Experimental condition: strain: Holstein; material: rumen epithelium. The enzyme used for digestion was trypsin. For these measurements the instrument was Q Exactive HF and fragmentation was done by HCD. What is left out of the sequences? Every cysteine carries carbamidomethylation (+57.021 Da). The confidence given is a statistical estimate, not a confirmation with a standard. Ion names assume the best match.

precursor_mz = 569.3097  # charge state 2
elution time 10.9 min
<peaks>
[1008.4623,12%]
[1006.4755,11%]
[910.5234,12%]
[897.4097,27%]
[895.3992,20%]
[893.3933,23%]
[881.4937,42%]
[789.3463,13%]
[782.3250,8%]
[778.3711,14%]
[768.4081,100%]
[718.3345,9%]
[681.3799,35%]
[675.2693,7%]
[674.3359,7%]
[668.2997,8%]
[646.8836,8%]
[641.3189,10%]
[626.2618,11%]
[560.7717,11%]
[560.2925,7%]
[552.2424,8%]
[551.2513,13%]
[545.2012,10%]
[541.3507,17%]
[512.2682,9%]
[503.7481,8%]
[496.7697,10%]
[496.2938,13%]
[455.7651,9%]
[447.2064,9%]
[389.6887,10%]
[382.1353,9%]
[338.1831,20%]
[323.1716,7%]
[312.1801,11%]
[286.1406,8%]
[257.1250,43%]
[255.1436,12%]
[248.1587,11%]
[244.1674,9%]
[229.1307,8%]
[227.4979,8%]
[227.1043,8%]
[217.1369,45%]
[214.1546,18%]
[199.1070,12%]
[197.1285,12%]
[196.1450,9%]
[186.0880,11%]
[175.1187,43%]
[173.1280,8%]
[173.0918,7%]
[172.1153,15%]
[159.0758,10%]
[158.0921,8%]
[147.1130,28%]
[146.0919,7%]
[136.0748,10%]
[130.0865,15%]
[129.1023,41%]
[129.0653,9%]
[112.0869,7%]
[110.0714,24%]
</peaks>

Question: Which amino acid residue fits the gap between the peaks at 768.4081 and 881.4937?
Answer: The match is leucine or isoleucine (L/I): gap 113.0856, residue mass 113.0841.

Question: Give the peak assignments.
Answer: 110.07 Imm-H, 112.09 Imm-R-NH3, 129.07 b2+, 158.09 y1-NH3+, 175.12 y1+, 229.13 a3+, 257.13 b3+, 312.18 y2+, 496.29 y4+, 496.77 y9-NH3++, 681.38 y6+, 768.41 y7+, 881.49 y8+

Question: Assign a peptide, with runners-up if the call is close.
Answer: AGQLSGQALHR - 0.99